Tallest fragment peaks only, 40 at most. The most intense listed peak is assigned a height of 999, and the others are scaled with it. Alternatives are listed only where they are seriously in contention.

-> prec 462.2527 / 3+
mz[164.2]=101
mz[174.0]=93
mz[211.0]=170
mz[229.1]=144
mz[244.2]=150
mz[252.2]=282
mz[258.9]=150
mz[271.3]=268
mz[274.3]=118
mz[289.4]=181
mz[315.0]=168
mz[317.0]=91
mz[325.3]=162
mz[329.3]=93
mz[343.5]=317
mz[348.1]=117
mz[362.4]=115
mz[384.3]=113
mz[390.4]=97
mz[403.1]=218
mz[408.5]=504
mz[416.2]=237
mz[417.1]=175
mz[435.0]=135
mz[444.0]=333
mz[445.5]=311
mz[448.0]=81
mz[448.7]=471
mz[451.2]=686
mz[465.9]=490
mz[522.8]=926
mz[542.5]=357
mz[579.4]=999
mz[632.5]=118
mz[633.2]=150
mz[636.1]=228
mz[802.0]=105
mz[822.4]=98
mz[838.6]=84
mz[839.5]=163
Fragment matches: no ion series assigned
Peptide: no confident match
Neutral mass: 1383.736 Da

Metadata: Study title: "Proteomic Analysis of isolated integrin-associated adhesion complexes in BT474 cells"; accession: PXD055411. The sample was sourced from Homo sapiens. Sample details: strain: BT474; material: isolated integrin-associated adhesion complexes. MS used: LTQ FT. Fragment masses are of low resolution, good to about 0.5 m/z.